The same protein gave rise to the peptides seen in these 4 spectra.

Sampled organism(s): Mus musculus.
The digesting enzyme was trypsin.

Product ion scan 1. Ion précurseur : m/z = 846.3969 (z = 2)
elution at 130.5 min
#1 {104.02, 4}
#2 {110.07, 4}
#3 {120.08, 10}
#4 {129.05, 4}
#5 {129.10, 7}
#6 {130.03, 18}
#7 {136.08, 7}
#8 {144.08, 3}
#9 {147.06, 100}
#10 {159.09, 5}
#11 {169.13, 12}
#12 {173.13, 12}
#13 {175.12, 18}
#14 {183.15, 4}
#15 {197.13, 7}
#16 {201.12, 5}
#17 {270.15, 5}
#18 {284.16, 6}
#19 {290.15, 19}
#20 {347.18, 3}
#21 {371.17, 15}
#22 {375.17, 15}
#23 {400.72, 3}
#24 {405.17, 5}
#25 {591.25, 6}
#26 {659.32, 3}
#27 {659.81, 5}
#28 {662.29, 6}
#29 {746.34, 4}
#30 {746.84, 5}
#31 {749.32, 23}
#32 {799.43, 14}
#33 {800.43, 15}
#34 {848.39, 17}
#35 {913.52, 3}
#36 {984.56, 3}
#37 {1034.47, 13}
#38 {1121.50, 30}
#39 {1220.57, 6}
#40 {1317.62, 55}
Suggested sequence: SLC(+71.04)PVSWVSAWDDR
Confidence: probable
Assigned peaks: y1 (175.12), y2 (290.15), y3 (405.17), y4 (591.25), y5 (662.29), y6 (749.32), y7 (848.39), y8 (1034.47), y9 (1121.50), y10 (1220.57), y11 (1317.62), y11^2 (659.32), y12^2 (746.34), b2 (201.12), b3 (375.17), a2 (173.13), a3 (347.18), int(PV-CO) (169.13), int(PV) (197.13), int(PVS) (284.16), int(C(+71.04)PV) (371.17), immonium W (159.09), y12^2 isotope (746.84)

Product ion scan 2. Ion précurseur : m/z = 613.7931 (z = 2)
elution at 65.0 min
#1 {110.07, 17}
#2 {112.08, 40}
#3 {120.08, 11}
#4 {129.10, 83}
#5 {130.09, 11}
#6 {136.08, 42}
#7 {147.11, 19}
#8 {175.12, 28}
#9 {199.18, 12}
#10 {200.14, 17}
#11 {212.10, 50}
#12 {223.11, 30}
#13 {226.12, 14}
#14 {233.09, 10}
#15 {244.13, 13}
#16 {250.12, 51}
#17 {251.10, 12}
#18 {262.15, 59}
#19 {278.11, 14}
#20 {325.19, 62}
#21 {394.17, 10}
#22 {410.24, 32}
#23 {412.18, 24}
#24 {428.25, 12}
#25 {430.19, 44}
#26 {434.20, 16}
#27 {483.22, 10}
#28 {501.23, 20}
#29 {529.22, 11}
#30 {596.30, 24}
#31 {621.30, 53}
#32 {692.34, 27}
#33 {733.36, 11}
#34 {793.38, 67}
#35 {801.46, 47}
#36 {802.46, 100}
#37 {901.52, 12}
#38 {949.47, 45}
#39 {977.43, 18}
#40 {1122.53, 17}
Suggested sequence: NYK(+27.99)TAPFDSR
Confidence: probable
Assigned peaks: y1 (175.12), y2 (262.15), y5 (621.30), y6 (692.34), y7 (793.38), y8 (949.47), b2 (278.11), b3 (434.20), b8^2 (483.22), a2 (250.12), immonium F (120.08), immonium Y (136.08)

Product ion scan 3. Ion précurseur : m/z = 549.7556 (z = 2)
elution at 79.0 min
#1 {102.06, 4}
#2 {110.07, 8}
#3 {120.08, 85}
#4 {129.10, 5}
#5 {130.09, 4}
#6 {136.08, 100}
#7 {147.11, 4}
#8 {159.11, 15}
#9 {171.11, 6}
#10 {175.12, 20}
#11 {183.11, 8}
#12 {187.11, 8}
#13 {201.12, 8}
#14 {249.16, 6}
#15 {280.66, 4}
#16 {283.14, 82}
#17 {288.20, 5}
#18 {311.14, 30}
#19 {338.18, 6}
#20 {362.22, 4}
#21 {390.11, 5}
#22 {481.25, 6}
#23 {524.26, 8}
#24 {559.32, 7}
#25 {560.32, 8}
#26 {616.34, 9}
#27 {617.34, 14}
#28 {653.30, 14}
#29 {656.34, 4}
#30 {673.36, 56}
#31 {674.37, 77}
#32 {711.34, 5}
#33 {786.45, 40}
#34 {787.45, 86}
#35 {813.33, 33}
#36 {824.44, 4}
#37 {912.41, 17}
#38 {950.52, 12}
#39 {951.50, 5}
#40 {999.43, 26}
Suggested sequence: VSVC(+57.02)EWYR
Confidence: confident
Assigned peaks: y1 (175.12), y2 (338.18), y3 (524.26), y4 (653.30), y5 (813.33), y6 (912.41), y7 (999.43), b2 (187.11), a2 (159.11), immonium E (102.06), immonium Y (136.08)

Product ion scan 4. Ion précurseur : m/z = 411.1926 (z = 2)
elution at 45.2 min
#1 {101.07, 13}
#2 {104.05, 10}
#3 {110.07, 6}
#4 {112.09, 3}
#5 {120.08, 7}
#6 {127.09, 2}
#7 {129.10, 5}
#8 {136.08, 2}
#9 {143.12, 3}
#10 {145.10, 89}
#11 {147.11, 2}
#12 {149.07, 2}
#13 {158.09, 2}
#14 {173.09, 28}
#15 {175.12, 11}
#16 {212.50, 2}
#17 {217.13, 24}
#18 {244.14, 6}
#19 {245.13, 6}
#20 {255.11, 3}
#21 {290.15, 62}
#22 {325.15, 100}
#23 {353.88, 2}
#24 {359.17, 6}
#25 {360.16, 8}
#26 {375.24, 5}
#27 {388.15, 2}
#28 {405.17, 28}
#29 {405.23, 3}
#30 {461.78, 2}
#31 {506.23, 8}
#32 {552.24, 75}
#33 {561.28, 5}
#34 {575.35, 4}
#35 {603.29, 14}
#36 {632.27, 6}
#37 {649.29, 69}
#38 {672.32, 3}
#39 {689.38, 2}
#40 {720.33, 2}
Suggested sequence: TAPFDS(+27.99)R
Confidence: probable
Assigned peaks: y1 (175.12), y2 (290.15), y3 (405.17), y4 (552.24), y5 (649.29), y5^2 (325.15), y6 (720.33), b2 (173.09), y1-NH3 (158.09), y3-NH3 (388.15), y5-NH3 (632.27), a2 (145.10), int(PF-CO) (217.13), int(PF) (245.13), int(PFD) (360.16), immonium R-NH3 (112.09), immonium F (120.08)

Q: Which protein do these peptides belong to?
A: Cytochrome c oxidase subunit 6B1 (Cox6b1, P56391).

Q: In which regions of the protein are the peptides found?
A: NYKTAPFDSR (11-20), TAPFDSR (14-20), VSVCEWYR (51-58), SLCPVSWVSAWDDR (63-76).

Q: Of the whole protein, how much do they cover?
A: Out of 86 residues, 32; that is 37%.